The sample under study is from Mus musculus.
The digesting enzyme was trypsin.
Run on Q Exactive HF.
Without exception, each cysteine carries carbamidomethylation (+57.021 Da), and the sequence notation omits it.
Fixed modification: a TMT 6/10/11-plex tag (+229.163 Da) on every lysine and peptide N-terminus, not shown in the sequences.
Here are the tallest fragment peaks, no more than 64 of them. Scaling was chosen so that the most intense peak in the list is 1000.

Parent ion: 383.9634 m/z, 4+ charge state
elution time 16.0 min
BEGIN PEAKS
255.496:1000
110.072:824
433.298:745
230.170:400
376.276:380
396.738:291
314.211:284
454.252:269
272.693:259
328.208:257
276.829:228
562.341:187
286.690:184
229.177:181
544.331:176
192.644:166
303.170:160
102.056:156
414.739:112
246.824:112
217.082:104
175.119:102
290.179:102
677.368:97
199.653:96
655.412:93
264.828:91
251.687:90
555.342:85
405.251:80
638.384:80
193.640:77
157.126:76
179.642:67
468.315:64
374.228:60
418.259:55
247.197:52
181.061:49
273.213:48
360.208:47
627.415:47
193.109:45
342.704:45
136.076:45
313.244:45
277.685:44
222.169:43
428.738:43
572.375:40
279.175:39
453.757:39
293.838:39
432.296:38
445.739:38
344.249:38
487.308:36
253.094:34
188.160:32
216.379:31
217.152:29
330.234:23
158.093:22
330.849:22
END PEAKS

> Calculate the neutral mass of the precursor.
Mass (neutral) 1531.824 Da, computed as (m/z − 1.00728) × 4.

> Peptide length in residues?
9 residues in total.

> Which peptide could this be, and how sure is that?
RVSM(+15.99)HDEGK (confidence 0.99)

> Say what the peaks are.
{"Imm-E": 102.056, "Imm-H": 110.072, "b1++": 193.640, "y2++": 217.152, "tag ion": 230.170, "b3-H2O++": 277.685, "b3++": 286.690, "b4++": 360.208, "y1": 376.276, "b5++": 428.738, "y2": 433.298, "b2-NH3": 468.315, "y3-H2O": 544.331, "b3-NH3": 555.342, "y3": 562.341, "b3": 572.375, "b4-CH4SO": 655.412, "y4": 677.368}

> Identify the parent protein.
Titin (Ttn, A2ASS6), residues 13762 to 13770.

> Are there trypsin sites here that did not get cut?
The count is 1, after R1.

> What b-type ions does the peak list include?
b1, b3, b4 and b5.

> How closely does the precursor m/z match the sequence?
The error is +4.1 ppm relative to the theoretical m/z of 383.9618.